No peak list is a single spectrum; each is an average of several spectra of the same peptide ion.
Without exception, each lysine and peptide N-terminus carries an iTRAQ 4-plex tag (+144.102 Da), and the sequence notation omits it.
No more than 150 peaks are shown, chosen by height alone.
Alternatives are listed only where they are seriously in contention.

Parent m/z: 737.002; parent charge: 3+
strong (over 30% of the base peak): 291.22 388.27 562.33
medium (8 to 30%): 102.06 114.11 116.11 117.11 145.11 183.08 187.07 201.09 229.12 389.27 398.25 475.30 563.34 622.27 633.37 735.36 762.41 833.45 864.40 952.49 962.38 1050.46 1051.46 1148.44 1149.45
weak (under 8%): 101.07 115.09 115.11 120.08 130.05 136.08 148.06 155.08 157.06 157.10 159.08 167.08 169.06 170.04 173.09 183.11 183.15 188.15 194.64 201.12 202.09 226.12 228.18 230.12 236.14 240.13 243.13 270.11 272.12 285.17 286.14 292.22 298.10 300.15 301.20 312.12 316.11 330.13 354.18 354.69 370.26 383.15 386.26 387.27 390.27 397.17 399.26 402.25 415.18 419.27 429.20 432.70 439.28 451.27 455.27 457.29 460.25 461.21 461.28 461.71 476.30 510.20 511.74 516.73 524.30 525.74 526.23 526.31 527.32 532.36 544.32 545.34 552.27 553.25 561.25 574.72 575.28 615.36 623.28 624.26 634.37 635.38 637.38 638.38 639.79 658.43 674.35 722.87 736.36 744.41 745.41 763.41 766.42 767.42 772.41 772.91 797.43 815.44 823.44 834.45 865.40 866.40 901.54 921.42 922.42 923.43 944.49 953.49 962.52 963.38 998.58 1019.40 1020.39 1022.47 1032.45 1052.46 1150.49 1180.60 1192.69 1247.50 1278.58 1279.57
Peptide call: AS[+79.9663]LGS[+79.9663]LEGEVEAEASSPK
Probability correct: 0.99
Other candidates: none
Chemical formula: C81[13C]6H147N21[15N]2O39P2
Backbone bonds with an ion: 12 of 17
Residues whose order the peaks leave open: A1-G4, S5-E7
Peak assignments:
388.27 y2
562.33 y4
291.22 y1
633.37 y5
102.06 imm E
1050.46 b9-H3PO4
475.30 y3
201.09 int. EA
229.12 int. EV
389.27 y2+i
114.11 reporter ion
116.11 reporter ion
1148.44 b9
864.40 b7-H3PO4
187.07 int. EG
735.36 b6-H3PO4
117.11 reporter ion
762.41 y6
398.25 b3-H3PO4
833.45 y7
1051.46 b9-H3PO4+i
145.11 tag ion
183.08 int. EA-H2O
1149.45 b9+i
622.27 b5-H3PO4
962.38 b7
563.34 y4+i
634.37 y5+i
553.25 b4
921.42 b8-H3PO4
173.09 int. EA-CO
865.40 b7-H3PO4+i
115.11 reporter ion
312.12 int. EAE-H2O
736.36 b6-H3PO4+i
300.15 int. LEG
1019.40 b8
201.12 int. EV-CO
455.27 b4-H3PO4
763.41 y6+i
370.26 y2-H2O
476.30 y3+i
834.45 y7+i
744.41 y6-H2O
457.29 y3-H2O
330.13 int. EAE
544.32 y4-H2O
1052.46 b9-H3PO4+2i
922.42 b8-H3PO4+i
298.10 int. EGE-H2O
292.22 y1+i
286.14 int. GEV
963.38 b7+i
285.17 b2-H3PO4
272.12 int. AEA
615.36 y5-H2O
159.08 int. AS
1278.58 b11-H3PO4
316.11 int. EGE
415.18 int. EGEV
399.26 b3-H3PO4+i
194.64 y2²⁺
944.49 y8-H2O
623.28 b5-H3PO4+i
230.12 int. EV+i
866.40 b7-H3PO4+2i
1247.50 b10
390.27 y2+2i
1020.39 b8+i
169.06 int. EG-H2O
202.09 int. EA+i
243.13 int. LE
745.41 y6-H2O+i
429.20 int. LEGE
815.44 y7-H2O
188.15 a1
923.43 b8-H3PO4+2i
1279.57 b11-H3PO4+i
635.38 y5+2i

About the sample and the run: Sample species: Mus musculus. Frag. method: HCD.